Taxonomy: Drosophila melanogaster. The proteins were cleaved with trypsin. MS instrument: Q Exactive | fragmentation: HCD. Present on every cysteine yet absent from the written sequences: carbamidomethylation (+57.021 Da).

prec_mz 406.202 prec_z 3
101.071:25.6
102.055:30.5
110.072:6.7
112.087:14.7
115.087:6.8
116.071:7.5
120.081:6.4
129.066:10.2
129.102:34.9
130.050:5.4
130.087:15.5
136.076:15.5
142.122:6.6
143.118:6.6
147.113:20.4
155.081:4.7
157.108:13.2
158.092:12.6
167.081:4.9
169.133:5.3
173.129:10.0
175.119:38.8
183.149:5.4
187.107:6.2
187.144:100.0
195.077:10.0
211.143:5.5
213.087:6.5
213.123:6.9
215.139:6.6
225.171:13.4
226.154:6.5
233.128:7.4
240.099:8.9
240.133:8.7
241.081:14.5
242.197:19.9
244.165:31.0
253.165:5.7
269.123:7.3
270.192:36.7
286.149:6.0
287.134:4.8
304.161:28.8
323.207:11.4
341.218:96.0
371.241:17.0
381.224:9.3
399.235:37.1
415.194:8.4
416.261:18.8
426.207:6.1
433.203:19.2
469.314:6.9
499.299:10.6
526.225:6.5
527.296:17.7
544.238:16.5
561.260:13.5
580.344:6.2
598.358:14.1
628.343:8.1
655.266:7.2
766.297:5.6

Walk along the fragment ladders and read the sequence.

The 3+ precursor at m/z 406.202 corresponds to a neutral mass of 1215.584 Da.

y series read C-terminus first; origin at water plus a proton (19.018):
y1 175.119: +156.101 = R
y2 304.161: +129.042 = E
y3 433.203: +129.042 = E
y4 561.260: +128.057 = Q
Delta (MH+ - last y): 655.33 = an unresolved gap

b ions, from the N-terminus, starting at a proton (1.007):
b2 270.192: +269.185 = a gap (could be L/I + R, in either order)
b3 399.235: +129.043 = E
b4 527.296: +128.061 = Q

The complement of y 561.260 lies 129.04 from b 527.296: E

That gives <gap 269.185>EQEQEER; these steps do not settle the rest.

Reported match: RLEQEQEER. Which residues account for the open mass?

269.185 Da is RL, whose residues add up to 269.185.
Whole peptide: calculated 1215.584 Da, measured 1215.584.

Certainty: 99%
Ion assignments: y1 = 175.119, y2 = 304.161, y3 = 433.203, y4 = 561.260, b2 = 270.192, b3 = 399.235, b4 = 527.296, y1-H2O = 157.108, y1-NH3 = 158.092, y2-H2O = 286.149, y2-NH3 = 287.134, y3-H2O = 415.194, y4-NH3 = 544.238, b2-NH3 = 253.165, b3-H2O = 381.224, a2 = 242.197, a3 = 371.241, a4 = 499.299, Q immonium = 101.071, E immonium = 102.055, R-NH3 immonium = 112.087